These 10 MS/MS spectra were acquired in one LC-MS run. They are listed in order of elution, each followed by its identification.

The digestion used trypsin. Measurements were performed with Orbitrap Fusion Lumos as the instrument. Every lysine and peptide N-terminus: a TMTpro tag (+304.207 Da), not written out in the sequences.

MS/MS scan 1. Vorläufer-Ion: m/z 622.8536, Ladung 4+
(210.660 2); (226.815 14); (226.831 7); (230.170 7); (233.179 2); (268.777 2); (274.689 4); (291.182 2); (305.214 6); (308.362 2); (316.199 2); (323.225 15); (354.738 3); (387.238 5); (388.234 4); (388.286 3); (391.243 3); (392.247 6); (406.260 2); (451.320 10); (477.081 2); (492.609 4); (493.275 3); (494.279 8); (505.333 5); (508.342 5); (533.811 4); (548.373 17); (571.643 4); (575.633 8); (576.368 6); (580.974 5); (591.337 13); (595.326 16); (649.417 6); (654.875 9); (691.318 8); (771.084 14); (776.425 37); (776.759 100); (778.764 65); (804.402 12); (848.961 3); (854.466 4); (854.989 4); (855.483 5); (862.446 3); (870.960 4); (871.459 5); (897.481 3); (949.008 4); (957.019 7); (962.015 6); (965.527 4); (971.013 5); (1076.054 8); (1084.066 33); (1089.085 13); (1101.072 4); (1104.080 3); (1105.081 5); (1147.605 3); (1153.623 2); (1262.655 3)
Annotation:
451.32  y1
548.37  y2
274.69  y2++
649.42  y3
870.96  b11++
580.97  b11+++
971.01  b13++
862.45  b11-NH3++
962.02  b13-H2O++
305.21  cleaved tag
871.46  b11++ M+1
Candidate: RMQLNEELRHEVTPK
Match confidence: 90%
Matched intensity: 13%
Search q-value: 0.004

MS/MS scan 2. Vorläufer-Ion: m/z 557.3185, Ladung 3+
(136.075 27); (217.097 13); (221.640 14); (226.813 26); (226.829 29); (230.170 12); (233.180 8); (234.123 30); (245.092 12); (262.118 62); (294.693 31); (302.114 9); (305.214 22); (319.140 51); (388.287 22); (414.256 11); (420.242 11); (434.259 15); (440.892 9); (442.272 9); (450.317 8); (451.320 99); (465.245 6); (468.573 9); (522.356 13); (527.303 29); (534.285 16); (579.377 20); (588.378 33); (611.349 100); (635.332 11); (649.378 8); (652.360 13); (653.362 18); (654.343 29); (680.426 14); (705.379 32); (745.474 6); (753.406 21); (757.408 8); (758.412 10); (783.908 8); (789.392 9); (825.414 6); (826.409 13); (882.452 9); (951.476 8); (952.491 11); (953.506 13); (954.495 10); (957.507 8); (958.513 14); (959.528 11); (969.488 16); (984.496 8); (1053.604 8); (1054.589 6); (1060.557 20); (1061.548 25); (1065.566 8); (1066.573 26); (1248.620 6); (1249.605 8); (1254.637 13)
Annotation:
451.32  y1
588.38  y2
294.69  y2++
434.26  b1
654.34  b3
753.41  b4
882.45  b5
969.49  b6
951.48  b6-H2O
136.08  imm Y
305.21  cleaved tag
Candidate: EYGVESLHK
Match confidence: 99%
Matched intensity: 26%
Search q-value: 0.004

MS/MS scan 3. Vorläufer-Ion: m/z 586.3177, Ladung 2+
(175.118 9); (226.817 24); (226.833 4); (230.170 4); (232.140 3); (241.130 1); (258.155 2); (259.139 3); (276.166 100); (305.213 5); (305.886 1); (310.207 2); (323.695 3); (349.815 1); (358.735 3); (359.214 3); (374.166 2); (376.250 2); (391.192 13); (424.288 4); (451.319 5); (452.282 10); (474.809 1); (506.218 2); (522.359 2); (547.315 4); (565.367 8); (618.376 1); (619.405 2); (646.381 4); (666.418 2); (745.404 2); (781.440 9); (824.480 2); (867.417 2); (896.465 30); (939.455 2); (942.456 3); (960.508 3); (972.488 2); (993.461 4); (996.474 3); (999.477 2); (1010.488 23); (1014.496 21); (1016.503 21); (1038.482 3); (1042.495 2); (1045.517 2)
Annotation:
175.12  y1
276.17  y2
391.19  y3
506.22  y4
452.28  b1
565.37  b2
666.42  b3
781.44  b4
896.47  b5
258.16  y2-H2O
259.14  y2-NH3
374.17  y3-NH3
424.29  a1
305.21  cleaved tag
Candidate: FLTDDTR
Match confidence: 98%
Matched intensity: 54%
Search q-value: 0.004

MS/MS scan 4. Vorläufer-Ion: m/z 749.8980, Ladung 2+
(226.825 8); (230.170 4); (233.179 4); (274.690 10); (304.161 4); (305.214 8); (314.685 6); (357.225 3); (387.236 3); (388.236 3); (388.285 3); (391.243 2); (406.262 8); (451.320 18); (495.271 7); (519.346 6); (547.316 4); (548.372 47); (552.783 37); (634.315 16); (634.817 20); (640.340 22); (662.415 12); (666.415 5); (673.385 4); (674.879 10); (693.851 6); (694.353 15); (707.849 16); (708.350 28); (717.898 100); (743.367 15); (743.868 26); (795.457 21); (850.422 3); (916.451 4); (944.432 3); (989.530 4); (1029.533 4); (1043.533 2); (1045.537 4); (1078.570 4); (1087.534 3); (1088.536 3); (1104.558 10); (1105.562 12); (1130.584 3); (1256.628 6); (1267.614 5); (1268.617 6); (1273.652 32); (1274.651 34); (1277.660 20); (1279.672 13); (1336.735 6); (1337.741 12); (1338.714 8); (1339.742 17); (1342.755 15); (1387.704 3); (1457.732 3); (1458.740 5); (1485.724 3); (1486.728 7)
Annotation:
406.26  b1
519.35  b2
666.42  b3
795.46  b4
1078.57  b7
357.23  y3-CH4SO
640.34  y6-CH4SO
916.45  y8-CH4SO
1029.53  y9-CH4SO
717.90  parent-CH4SO++
305.21  cleaved tag
Candidate: TLFEPGEM[Oxidation]VR
Match confidence: 90%
Matched intensity: 25%
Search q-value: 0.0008
Likely co-fragmented peptide: RLENGDDYFAVNPK, 3+, precursor 749.41. Ions: y1 451.32, y2 548.37, y3 662.42, b6 989.53, b7 1104.56, b10 1485.72

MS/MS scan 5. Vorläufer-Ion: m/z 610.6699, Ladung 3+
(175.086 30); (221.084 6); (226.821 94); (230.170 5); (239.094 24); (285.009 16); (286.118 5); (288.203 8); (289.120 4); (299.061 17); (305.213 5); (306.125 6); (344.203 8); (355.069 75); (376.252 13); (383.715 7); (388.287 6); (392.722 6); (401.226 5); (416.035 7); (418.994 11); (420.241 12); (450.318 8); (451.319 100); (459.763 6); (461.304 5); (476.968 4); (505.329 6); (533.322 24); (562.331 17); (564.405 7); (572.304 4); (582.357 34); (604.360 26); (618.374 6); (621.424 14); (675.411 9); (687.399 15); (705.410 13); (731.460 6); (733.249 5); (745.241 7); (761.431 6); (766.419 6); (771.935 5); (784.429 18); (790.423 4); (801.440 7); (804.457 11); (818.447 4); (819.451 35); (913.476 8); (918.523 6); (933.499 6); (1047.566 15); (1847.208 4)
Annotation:
451.32  y1
564.41  y2
621.42  y3
376.25  b1
562.33  b2
675.41  b3
804.46  b4
933.50  b5
305.21  cleaved tag
Candidate: AWLEEEM[Oxidation]GIK
Match confidence: 99%
Matched intensity: 22%
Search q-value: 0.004

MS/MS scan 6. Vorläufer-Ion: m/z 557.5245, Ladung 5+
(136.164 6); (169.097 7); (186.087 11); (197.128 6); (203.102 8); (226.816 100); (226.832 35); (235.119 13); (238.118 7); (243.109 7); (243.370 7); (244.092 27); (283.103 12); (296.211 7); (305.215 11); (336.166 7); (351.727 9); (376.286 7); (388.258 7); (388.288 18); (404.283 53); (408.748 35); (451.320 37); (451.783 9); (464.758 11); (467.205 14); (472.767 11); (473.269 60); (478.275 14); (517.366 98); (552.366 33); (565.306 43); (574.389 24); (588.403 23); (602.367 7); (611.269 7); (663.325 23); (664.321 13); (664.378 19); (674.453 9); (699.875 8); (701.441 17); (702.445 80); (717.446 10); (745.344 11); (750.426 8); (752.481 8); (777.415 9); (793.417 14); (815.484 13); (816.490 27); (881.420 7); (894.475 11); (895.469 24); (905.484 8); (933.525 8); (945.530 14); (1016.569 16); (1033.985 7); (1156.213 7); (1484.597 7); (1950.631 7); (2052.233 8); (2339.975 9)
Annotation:
451.32  y1
552.37  y2
752.48  y4
404.28  b1
517.37  b2
588.40  b3
717.45  b4
1016.57  b14++
451.78  y6-H2O++
376.29  a1
243.11  internal GNA
305.22  cleaved tag
Candidate: VLAEGNADEKLDPASLTK
Match confidence: 90%
Matched intensity: 26%
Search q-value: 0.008

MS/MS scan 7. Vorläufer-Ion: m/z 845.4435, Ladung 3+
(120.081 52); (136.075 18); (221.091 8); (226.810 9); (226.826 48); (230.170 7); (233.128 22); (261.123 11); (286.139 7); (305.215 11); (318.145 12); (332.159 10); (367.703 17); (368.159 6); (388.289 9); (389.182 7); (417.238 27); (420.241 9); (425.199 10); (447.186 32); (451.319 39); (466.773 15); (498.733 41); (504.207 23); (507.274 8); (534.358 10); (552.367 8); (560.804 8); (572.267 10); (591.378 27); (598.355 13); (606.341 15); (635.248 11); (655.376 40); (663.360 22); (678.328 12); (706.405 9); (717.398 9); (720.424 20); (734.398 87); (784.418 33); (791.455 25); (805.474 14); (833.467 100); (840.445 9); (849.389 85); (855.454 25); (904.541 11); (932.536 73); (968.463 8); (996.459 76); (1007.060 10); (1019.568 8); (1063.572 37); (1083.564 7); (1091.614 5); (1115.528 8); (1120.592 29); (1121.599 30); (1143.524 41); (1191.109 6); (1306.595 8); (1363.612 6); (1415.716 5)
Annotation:
451.32  y1
598.36  y2
655.38  y3
784.42  y4
855.45  y5
1083.56  y7
420.24  b1
507.27  b2
606.34  b3
663.36  b4
734.40  b5
833.47  b6
932.54  b7
1063.57  b8
1120.59  b9
534.36  y2-CH4SO
591.38  y3-CH4SO
720.42  y4-CH4SO
791.46  y5-CH4SO
1019.57  y7-CH4SO
706.41  a5
805.47  a6
904.54  a7
318.15  internal GPY
332.16  internal PYA
389.18  internal GPYA
447.19  internal PYAD
136.08  imm Y
305.22  cleaved tag
1121.60  b9 M+1
Candidate: DSVGAVVMGPYADLAEGM[Oxidation]K
Match confidence: 99%
Matched intensity: 55%
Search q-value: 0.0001

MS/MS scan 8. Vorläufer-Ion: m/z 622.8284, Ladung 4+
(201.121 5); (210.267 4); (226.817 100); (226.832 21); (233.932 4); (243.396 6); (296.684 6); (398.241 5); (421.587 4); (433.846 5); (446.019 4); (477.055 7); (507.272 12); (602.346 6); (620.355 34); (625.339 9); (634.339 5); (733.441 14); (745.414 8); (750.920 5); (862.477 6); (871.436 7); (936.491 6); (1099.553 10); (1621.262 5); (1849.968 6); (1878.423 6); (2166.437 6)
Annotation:
625.34  y5
871.44  y7
1099.55  y9
507.27  b2
620.36  b3
733.44  b4
862.48  b5
936.49  y8-CH4SO
602.35  b3-H2O
Candidate: DSLLEPTETVVEM[Oxidation]VAELHR
Match confidence: 90%
Matched intensity: 33%
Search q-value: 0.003

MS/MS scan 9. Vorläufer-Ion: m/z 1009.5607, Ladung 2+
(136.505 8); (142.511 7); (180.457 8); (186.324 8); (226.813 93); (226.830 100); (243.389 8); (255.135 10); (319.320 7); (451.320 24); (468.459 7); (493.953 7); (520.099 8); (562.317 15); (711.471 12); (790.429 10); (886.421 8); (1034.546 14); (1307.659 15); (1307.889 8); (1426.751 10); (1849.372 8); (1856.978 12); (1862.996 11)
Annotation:
451.32  y1
711.47  y3
562.32  b3
790.43  b5
1034.55  b7
1307.66  b10
Candidate: GAEVEMLSADFLK
Match confidence: 90%
Matched intensity: 22%
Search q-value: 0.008

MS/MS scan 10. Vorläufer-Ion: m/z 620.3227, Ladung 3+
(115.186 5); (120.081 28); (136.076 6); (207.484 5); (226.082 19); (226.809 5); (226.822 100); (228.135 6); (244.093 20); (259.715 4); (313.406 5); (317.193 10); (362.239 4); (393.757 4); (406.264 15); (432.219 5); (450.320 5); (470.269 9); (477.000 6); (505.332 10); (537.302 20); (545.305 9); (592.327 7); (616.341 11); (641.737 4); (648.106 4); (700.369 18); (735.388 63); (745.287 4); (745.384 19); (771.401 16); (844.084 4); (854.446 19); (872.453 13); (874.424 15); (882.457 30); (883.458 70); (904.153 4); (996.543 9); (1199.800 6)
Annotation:
317.19  y3
432.22  y4
545.31  y5
616.34  y6
745.38  y7
874.42  y8
406.26  b1
537.30  b2
700.37  b3
771.40  b4
872.45  b5
854.45  b5-H2O
136.08  imm Y
Candidate: TMYATLEEAIDAAR
Match confidence: 99%
Matched intensity: 29%
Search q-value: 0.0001